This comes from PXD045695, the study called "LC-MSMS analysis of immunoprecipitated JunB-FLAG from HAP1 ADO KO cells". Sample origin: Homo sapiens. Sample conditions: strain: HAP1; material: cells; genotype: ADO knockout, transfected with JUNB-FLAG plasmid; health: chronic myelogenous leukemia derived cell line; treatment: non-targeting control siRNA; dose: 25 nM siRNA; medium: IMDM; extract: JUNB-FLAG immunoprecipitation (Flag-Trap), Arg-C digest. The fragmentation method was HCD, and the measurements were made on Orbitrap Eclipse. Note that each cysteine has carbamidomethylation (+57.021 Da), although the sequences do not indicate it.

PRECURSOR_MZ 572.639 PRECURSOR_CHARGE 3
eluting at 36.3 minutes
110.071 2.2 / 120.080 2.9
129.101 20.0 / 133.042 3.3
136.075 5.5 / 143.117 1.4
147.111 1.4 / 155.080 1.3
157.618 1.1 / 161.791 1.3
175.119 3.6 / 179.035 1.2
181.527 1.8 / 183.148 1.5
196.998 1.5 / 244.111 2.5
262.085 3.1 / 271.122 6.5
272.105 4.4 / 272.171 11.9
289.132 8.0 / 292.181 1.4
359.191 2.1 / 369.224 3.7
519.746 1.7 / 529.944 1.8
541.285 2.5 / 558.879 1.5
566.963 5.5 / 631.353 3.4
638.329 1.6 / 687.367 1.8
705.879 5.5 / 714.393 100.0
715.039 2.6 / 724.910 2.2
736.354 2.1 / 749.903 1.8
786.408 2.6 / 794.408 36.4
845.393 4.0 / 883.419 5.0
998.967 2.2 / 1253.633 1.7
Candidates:
- KCPAIREMVSQLQR [90%]
Modifications: only the fixed ones
Formula: C71H126N24O21S2
Calculated mass: 1714.8971 Da
Matched intensity: 64%
Cleavages seen: 4 of 13
Source protein: Stanniocalcin-2 (STC2, O76061)
Protein positions: 124-137
Order taken from the database: P3-V9, S10-Q13
Interpreted peaks:
- 175.119: y1
- 631.353: y5
- 714.393: y12++
- 794.408: y13++
- 529.944: y13+++
- 289.132: b2
- 705.879: y12-NH3++
- 271.122: b2-H2O
- 272.105: b2-NH3
- 566.963: parent-NH3+++
- 133.042: imm(C(cam))